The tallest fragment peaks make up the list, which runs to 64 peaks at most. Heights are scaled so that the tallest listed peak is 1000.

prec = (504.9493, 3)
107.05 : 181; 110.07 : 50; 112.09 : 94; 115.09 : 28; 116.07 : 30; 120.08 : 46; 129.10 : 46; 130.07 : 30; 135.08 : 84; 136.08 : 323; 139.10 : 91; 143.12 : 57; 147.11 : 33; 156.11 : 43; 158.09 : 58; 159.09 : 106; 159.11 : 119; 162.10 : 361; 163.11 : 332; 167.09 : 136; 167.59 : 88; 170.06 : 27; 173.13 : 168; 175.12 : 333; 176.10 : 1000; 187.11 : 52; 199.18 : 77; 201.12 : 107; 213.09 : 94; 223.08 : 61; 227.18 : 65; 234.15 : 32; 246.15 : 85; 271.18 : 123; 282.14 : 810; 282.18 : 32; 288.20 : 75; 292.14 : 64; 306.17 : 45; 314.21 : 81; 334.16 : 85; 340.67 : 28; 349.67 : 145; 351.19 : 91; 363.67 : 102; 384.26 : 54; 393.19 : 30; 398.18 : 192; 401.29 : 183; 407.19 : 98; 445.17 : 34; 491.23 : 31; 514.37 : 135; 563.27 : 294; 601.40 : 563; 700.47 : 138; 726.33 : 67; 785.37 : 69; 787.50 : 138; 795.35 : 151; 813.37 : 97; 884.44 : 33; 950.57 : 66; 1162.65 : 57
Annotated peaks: 175.12 y1+ +R | 288.20 y2+ +L | 401.29 y3+ +L | 514.37 y4+ +L | 601.40 y5+ +S | 700.47 y6+ +V | 787.50 y7+ +S | 950.57 y8+ +Y | 1162.65 y10+ +PD | 351.19 b2+ +[+57.0215]-RH | 176.10 b2++ | 563.27 b4+ +PD | 282.14 b4++ | 726.33 b5+ +Y | 363.67 b5++ | 813.37 b6+ +S | 407.19 b6++ | 158.09 y1-NH3+ | 271.18 y2-NH3+ | 384.26 y3-NH3+ | 334.16 b2-NH3+ | 167.09 b2-H2O++ | 167.59 b2-NH3++ | 795.35 b6-H2O+ | 398.18 b6-H2O++ | 491.23 b8-H2O++ | 785.37 a6+ | 159.11 internal SV-CO | 173.13 internal SL-CO | 187.11 internal SV | 199.18 internal LL-CO | 201.12 internal SL | 213.09 internal PD | 227.18 internal LL | 314.21 internal SLL | 110.07 imm(H) | 112.09 imm(R-NH3) | 136.08 imm(Y)
Proposed sequence: [+57.0215]-RHPDYSVSLLLR, 0.65; else RH[+57.0215]PDYSVSLLLR, 0.05
Measured neutral mass: 1511.826 Da

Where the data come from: The origin of the sample is Equus caballus. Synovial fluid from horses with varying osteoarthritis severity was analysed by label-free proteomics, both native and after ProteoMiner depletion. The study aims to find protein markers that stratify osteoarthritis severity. The sample: material: synovial fluid; extract: native (no depletion). The protease here was trypsin. These spectra were measured on Q Exactive.